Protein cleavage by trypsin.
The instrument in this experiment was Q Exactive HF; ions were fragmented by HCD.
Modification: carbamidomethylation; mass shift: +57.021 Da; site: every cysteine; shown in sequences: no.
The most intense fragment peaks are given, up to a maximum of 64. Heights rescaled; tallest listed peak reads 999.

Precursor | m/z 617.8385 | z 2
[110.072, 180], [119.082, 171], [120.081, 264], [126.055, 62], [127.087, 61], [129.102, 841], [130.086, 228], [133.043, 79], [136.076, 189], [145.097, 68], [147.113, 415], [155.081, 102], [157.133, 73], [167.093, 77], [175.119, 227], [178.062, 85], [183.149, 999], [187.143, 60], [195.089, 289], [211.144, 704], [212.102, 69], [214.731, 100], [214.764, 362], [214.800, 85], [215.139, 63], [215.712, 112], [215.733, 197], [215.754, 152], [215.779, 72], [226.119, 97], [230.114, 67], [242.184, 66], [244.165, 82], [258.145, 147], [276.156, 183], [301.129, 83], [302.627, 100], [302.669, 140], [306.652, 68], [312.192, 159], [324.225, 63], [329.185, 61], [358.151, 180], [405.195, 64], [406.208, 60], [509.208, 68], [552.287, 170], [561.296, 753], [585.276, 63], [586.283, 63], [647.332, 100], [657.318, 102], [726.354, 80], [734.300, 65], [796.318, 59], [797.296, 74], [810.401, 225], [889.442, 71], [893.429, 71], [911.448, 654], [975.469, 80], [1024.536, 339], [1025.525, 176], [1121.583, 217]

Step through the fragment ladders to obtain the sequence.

Precursor record: m/z 617.8385 | charge 2+ | neutral mass 1233.662 Da.

The y ions, taken from the C-terminus, build up from water plus a proton (19.018):
y1 147.113: +128.095 = K
y2 276.156: +129.043 = E
y3 405.195: +129.039 = E
y5 647.332: +242.137 = maybe E + L/I, or K + N; order not shown
y6 810.401: +163.069 = Y
y7 911.448: +101.047 = T
y8 1024.536: +113.088 = L/I
y9 1121.583: +97.047 = P
Final y -> MH+: 113.09 = L/I

Take a proton (1.007) as the start and read the b series from the N-terminus:
b2 211.144: +210.137 = maybe L/I + P; order not shown
b3 324.225: +113.081 = L/I

What the steps support is LPLTY[gap 242.137]EEK; they leave the rest open. L stands for leucine or isoleucine, which have the same mass.

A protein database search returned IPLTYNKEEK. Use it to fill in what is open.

242.137 = NK (calculated 242.138)
Total: 1233.661 Da calculated, 1233.662 Da from the precursor.

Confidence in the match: 0.99
Interpreted peaks:
y1: 147.113
y2: 276.156
y3: 405.195
y5: 647.332
y6: 810.401
y7: 911.448
y8: 1024.536
y9: 1121.583
y9²⁺: 561.296
b2: 211.144
b3: 324.225
y1-H2O: 129.102
y1-NH3: 130.086
y2-H2O: 258.145
y7-H2O: 893.429
y9-H2O²⁺: 552.287
a2: 183.149
internal LT-CO: 187.143
internal LT: 215.139
internal PLT: 312.192
internal YNK: 406.208
immonium Y: 136.076